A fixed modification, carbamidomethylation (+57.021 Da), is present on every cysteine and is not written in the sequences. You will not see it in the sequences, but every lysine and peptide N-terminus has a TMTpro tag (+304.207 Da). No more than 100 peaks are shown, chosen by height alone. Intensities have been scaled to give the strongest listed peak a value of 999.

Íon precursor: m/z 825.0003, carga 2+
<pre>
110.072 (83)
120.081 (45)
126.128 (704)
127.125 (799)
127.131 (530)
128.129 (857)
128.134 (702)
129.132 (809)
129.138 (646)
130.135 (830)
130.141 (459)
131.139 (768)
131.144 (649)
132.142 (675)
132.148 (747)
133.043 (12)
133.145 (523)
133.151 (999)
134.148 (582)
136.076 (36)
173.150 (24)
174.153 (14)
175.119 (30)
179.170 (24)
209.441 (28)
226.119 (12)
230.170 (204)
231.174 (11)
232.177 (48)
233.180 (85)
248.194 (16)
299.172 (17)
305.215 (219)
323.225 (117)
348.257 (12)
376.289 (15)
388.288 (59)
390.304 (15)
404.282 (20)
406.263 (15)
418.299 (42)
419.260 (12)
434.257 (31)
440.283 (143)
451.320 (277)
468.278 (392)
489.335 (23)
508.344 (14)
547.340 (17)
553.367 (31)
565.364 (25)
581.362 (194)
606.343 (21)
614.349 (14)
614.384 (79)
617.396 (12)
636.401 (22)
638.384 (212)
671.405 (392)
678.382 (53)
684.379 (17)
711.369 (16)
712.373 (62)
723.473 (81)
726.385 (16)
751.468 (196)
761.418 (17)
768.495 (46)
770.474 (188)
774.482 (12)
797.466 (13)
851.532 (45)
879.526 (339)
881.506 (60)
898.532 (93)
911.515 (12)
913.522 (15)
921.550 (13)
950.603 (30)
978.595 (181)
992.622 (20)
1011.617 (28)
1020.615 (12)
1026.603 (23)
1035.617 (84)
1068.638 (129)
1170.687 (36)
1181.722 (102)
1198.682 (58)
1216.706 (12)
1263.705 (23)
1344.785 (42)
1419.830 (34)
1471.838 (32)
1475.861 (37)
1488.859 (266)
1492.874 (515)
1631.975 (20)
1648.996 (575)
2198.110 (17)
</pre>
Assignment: YLGLQVGYK
How sure: confident, 99%
Formula: C66[13C]14H127N13[15N]4O19 | Calculated monoisotopic mass: 1647.9845 Da | Precursor error: +0.9 ppm | Intensity explained: 86% | Backbone bonds with an ion: 8 of 8 | Protein match: Solute carrier organic anion transporter family member (SLCO2A1, A0A9F5MTN2) | Location: 436-444 | Protein's organism: Python bivittatus | Precursor neutral mass: 1647.986 Da | Order taken from the database: none
Marked peaks:
451.32 y1
614.38 y2
671.41 y3
770.47 y4
898.53 y5
1011.62 y6
1068.64 y7
1181.72 y8
468.28 b1
581.36 b2
638.38 b3
751.47 b4
879.53 b5
978.60 b6
1035.62 b7
1198.68 b8
881.51 y5-NH3
440.28 a1
553.37 a2
723.47 a4
851.53 a5
950.60 a6
1170.69 a8
1649.00 precursor
299.17 int(GLQ)
136.08 Imm-Y
305.22 cleaved tag
126.13 reporter
127.13 reporter
127.13 reporter
128.13 reporter
128.13 reporter
129.13 reporter
129.14 reporter
130.14 reporter
130.14 reporter
131.14 reporter
131.14 reporter
132.14 reporter
132.15 reporter
133.15 reporter
133.15 reporter
134.15 reporter

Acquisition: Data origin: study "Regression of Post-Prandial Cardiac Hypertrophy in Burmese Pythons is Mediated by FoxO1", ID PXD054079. Species sampled: Python bivittatus. Recorded for this sample: material: heart ventricle tissue; mixed: pooled feeding timepoints (TMT multiplex). Protease: trypsin. Measurements were performed with Q Exactive HF-X as the instrument. These are deconvoluted peaks, so an ion of higher charge, the precursor included, can appear at its 1+ m/z.